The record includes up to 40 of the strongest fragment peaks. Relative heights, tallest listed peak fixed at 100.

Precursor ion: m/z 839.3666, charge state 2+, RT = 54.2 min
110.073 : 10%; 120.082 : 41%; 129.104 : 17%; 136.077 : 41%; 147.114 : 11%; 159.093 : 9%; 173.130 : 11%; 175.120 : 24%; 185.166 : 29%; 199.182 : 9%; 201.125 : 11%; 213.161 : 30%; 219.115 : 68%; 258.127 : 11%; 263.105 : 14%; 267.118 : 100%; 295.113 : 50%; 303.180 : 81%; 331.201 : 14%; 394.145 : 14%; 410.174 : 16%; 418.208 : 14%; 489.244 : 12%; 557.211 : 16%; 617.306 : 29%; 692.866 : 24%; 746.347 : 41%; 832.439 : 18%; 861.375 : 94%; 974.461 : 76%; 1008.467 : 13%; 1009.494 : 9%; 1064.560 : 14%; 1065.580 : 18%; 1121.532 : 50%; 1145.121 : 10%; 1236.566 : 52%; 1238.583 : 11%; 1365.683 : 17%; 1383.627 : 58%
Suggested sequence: YMFDFLDEQADQR (firm)
Mods: none; Chemical formula: C74H104N18O25S; Theoretical neutral mass: 1676.7141 Da; Mass error: +2.7 ppm; Bond coverage: 11 of 12; Protein match: Plexin-A3 (PLXNA3, P51805); Organism: Homo sapiens; Neutral mass: 1676.719 Da
Assigned peaks:
110.073 : 10% [n/a]; 120.082 : 41% [Imm-F]; 129.104 : 17% [n/a]; 136.077 : 41% [Imm-Y]; 147.114 : 11% [n/a]; 159.093 : 9% [n/a]; 173.130 : 11% [n/a]; 175.120 : 24% [y1]; 185.166 : 29% [n/a]; 199.182 : 9% [n/a]; 201.125 : 11% [n/a]; 213.161 : 30% [n/a]; 219.115 : 68% [n/a]; 258.127 : 11% [n/a]; 263.105 : 14% [int(FD)]; 267.118 : 100% [a2]; 295.113 : 50% [b2]; 303.180 : 81% [y2]; 331.201 : 14% [n/a]; 394.145 : 14% [int(MFD)]; 410.174 : 16% [int(FDF)]; 418.208 : 14% [y3]; 489.244 : 12% [y4]; 557.211 : 16% [b4]; 617.306 : 29% [y5]; 692.866 : 24% [n/a]; 746.347 : 41% [y6]; 832.439 : 18% [n/a]; 861.375 : 94% [y7]; 974.461 : 76% [y8]; 1008.467 : 13% [n/a]; 1009.494 : 9% [n/a]; 1064.560 : 14% [n/a]; 1065.580 : 18% [n/a]; 1121.532 : 50% [y9]; 1145.121 : 10% [n/a]; 1236.566 : 52% [y10]; 1238.583 : 11% [n/a]; 1365.683 : 17% [n/a]; 1383.627 : 58% [y11]

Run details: The sample was taken from Homo sapiens. Protease for the digest: trypsin. The experiment used HCD for fragmentation.